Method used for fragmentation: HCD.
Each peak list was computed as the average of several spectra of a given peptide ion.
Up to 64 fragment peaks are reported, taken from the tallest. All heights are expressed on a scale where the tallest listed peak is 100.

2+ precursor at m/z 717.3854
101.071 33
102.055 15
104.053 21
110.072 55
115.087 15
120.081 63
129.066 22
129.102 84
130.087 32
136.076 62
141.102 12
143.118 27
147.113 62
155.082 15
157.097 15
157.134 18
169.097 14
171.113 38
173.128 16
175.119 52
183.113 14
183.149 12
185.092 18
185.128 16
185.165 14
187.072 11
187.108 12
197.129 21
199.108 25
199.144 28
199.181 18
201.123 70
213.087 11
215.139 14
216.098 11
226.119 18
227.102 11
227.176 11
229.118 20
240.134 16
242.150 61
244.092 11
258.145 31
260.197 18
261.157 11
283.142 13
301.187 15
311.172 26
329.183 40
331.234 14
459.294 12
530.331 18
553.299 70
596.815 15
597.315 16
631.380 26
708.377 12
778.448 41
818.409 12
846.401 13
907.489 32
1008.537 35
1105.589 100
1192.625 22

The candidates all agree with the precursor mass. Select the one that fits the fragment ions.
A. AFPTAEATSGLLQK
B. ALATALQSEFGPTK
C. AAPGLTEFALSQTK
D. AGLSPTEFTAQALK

The answer is D, AGLSPTEFTAQALK. Match counts for b and y ions: 1 for A, 2 for B, 2 for C and 16 for D.

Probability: 99%
Explained peaks:
  1105.589 y10
  129.102 y1-18
  201.123 internal-LS
  553.299 y10^2
  120.081 imm F
  147.113 y1
  242.150 b3
  778.448 y7
  329.183 b4
  171.113 internal-GL
  1008.537 y9
  101.071 a2
  130.087 y1-17
  907.489 y8
  258.145 internal-GLS
  143.118 internal-GL-28
  311.172 b4-18
  631.380 y6
  199.108 internal-PT
  1192.625 y11
  129.066 b2
  185.092 internal-SP
  260.197 y2
  157.134 internal-AL-28
  530.331 y5
  240.134 internal-GLS-18
  185.128 internal-AL
  597.315 y11^2 M+1
  173.128 internal-LS-28
  596.815 y11^2
  301.187 a4
  157.097 internal-SP-28
  102.055 imm E
  183.113 internal-LS-18
  331.234 y3
  708.377 p-18^2
  459.294 y4